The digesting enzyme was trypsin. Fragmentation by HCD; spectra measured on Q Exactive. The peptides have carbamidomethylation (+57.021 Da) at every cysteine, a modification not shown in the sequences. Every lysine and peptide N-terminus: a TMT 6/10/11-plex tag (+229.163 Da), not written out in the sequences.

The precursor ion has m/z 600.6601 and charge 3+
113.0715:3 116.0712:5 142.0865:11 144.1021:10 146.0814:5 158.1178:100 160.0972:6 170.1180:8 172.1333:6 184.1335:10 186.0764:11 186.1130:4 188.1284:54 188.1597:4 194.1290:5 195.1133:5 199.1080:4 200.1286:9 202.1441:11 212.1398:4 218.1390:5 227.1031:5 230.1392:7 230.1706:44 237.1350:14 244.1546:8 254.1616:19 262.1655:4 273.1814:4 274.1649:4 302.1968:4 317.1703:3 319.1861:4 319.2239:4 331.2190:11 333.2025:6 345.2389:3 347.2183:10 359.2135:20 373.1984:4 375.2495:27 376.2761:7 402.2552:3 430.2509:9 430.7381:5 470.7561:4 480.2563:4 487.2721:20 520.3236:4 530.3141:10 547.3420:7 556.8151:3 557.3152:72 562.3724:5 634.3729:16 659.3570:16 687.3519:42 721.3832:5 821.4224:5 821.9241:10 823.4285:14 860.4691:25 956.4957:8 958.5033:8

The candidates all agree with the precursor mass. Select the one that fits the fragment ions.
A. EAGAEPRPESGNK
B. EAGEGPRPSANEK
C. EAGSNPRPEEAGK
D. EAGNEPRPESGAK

It is A, EAGAEPRPESGNK. Counting the matched b and y ions gives 12 for A, 5 for B, 6 for C and 5 for D.

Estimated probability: 99%
Explained peaks: 557.3152 y(8)++ | 230.1706 tag ion | 687.3519 b(5) | 860.4691 y(6) | 359.2135 b(1) | 487.2721 b(3) | 634.3729 y(4) | 659.3570 a(5) | 331.2190 a(1) | 530.3141 y(3)-NH3 | 430.2509 b(2) | 376.2761 y(1) | 547.3420 y(3) | 721.3832 y(12)++ | 430.7381 y(6)++ | 470.7561 b(7)++ | 480.2563 int. EPRP | 402.2552 a(2)